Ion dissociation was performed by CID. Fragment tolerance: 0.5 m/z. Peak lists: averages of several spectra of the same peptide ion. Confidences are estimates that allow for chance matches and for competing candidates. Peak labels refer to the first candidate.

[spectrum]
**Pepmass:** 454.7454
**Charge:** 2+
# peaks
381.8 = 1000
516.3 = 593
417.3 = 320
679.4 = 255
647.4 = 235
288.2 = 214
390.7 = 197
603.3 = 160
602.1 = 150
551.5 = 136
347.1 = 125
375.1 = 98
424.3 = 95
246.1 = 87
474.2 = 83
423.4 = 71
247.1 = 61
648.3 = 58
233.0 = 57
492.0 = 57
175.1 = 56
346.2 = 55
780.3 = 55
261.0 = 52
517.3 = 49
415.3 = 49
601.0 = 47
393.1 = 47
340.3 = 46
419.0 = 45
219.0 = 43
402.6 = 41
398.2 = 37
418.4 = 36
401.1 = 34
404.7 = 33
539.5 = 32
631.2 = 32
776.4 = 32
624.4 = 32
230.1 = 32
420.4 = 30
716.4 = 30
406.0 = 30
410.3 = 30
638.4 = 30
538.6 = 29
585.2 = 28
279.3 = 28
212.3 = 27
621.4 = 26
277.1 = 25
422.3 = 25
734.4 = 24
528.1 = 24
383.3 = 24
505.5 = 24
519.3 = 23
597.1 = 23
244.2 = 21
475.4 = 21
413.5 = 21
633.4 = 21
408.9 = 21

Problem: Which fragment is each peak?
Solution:
  175.1 y1
  230.1 b3
  288.2 y2
  375.1 b4-18
  381.8 y6-18^2
  390.7 y6^2
  393.1 b4
  417.3 y3
  418.4 y3 isotope
  474.2 b5-18
  475.4 b5-18 isotope
  516.3 y4
  517.3 y4 isotope
  603.3 b6-18
  621.4 b6
  679.4 y5
  716.4 b7-18
  734.4 b7

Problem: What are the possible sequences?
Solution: GATYVEIR, 99%

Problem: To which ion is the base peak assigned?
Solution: m/z 381.8, ion y6-18^2, the last 6 residues (TYVEIR), charge 2+ after loss of water.

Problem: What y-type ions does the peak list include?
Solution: y1, y2, y3, y4, y5 and y6.